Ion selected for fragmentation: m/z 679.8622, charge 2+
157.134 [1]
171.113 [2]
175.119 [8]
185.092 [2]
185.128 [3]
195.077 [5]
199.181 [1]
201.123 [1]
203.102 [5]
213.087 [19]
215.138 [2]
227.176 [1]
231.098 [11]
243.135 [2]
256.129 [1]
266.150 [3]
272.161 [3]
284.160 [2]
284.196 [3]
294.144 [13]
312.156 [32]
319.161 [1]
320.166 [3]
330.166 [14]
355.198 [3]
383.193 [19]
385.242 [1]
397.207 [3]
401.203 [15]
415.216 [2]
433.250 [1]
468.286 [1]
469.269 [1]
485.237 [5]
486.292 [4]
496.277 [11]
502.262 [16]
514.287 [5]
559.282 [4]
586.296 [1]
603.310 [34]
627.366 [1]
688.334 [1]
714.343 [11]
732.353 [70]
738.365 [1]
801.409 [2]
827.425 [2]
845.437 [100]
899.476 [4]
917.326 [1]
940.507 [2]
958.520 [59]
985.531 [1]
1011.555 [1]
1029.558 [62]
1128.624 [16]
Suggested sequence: ETVALIETPTER
Estimated probability: 0.99
PTMs: none | Calculated mass: 1357.7089 Da | Matched intensity: 90% | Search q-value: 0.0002 | Neutral mass: 1357.710 Da
Labelled peaks:
157.134 [1] "int AL-CO"
171.113 [2] "int VA"
175.119 [8] "y1"
185.092 [2] "none"
185.128 [3] "int AL"
195.077 [5] "none"
199.181 [1] "int LI-CO"
201.123 [1] "int TV"
203.102 [5] "a2"
213.087 [19] "b2-H2O"
215.138 [2] "int IE-CO"
227.176 [1] "int LI"
231.098 [11] "b2"
243.135 [2] "int IE"
256.129 [1] "none"
266.150 [3] "none"
272.161 [3] "int TVA"
284.160 [2] "none"
284.196 [3] "int VAL"
294.144 [13] "none"
312.156 [32] "b3-H2O"
319.161 [1] "none"
320.166 [3] "none"
330.166 [14] "b3"
355.198 [3] "none"
383.193 [19] "b4-H2O"
385.242 [1] "int TVAL"
397.207 [3] "none"
401.203 [15] "b4"
415.216 [2] "none"
433.250 [1] "none"
468.286 [1] "none"
469.269 [1] "none"
485.237 [5] "y4-NH3"
486.292 [4] "a5"
496.277 [11] "b5-H2O"
502.262 [16] "y4"
514.287 [5] "b5"
559.282 [4] "none"
586.296 [1] "none"
603.310 [34] "y5"
627.366 [1] "b6"
688.334 [1] "none"
714.343 [11] "y6-H2O"
732.353 [70] "y6"
738.365 [1] "none"
801.409 [2] "none"
827.425 [2] "y7-H2O"
845.437 [100] "y7"
899.476 [4] "none"
917.326 [1] "none"
940.507 [2] "y8-H2O"
958.520 [59] "y8"
985.531 [1] "none"
1011.555 [1] "y9-H2O"
1029.558 [62] "y9"
1128.624 [16] "y10"

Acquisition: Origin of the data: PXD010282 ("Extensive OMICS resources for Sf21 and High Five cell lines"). Species listed for the study: Spodoptera frugiperda and Trichoplusia ni. Experimental condition: strain: High Five; material: cells; extract: tryptic peptides, high pH reversed-phase prefractionated; method: MaxQuant Andromeda peak list, HCD FTMS. Protein cleavage by trypsin. Multiply charged fragments may be listed at their singly charged m/z, since the data were charge-deconvoluted.